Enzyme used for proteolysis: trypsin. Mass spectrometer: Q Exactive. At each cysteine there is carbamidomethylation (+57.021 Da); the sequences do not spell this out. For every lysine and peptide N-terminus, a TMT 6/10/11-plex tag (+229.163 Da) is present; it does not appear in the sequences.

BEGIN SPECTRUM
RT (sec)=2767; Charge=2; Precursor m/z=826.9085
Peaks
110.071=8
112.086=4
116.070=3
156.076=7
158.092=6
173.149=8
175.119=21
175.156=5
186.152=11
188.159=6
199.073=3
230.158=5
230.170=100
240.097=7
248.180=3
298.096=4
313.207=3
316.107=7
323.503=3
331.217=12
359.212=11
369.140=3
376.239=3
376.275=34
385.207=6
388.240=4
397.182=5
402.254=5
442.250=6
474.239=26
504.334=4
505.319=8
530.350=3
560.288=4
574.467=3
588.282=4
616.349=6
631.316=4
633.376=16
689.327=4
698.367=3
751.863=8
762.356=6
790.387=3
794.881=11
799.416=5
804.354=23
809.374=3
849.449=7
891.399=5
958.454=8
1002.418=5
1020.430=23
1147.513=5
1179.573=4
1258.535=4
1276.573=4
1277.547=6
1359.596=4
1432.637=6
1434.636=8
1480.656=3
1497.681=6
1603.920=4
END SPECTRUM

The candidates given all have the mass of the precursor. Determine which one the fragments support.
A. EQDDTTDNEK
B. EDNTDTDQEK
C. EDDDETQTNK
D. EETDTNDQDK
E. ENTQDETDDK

B, that is, EDNTDTDQEK. Matched b and y ions by option: 4 for A, 11 for B, 5 for C, 3 for D and 3 for E.

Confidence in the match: firm
Peak labels: 376.28 is y1, 505.32 is y2, 633.38 is y3, 849.45 is y5, 1179.57 is y8, 359.21 is b1, 474.24 is b2, 588.28 is b3, 689.33 is b4, 804.35 is b5, 1020.43 is b7, 616.35 is y3-NH3, 1276.57 is y9-H2O, 1002.42 is b7-H2O, 331.22 is a1, 560.29 is a3, 230.17 is cleaved tag